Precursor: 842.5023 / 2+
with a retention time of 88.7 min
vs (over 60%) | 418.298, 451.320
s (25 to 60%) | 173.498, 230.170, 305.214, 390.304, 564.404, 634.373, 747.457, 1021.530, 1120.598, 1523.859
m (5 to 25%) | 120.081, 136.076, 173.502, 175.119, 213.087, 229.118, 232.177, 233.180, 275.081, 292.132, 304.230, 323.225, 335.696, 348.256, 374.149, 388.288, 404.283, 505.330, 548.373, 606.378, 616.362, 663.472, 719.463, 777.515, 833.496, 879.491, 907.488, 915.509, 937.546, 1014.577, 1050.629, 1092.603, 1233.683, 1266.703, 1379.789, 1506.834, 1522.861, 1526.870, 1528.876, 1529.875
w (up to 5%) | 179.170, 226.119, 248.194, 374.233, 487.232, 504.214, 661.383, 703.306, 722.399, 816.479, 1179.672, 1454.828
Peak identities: 451.32 y1, 418.30 b1, 305.21 cleaved tag, 634.37 b3, 564.40 y2, 1021.53 b6, 1120.60 b7, 390.30 a1, 747.46 b4, 907.49 b5, 1233.68 b8, 663.47 y3, 505.33 b2, 937.55 y5, 777.52 y4, 1050.63 y6, 606.38 a3, 1092.60 a7, 1266.70 y8, 879.49 a5, 719.46 a4, 275.08 int(C(cam)N), 833.50 parent-H2O++, 374.15 int(C(cam)NV), 616.36 b3-H2O, 1179.67 y7, 487.23 int(LC(cam)NV)
Leading candidate: (tmtpro)-LSELC(cam)NVLK(tmtpro)
Probability: 99%
Modifications: a TMTpro tag on the N-terminus, carbamidomethylation on C5 and a TMTpro tag on K9
Elemental formula: C62[13C]14H132N14[15N]4O21S
Monoisotopic mass: 1682.9886 Da
Precursor error: +0.8 ppm
Explained intensity: 63%
Bond coverage: 8 of 8
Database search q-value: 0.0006
Observed mass: 1682.990 Da

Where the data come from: Source organism: Rattus norvegicus. Recorded for this sample: material: whole brain. Peptides were generated by digestion with trypsin. Instrument: Orbitrap Fusion, HCD.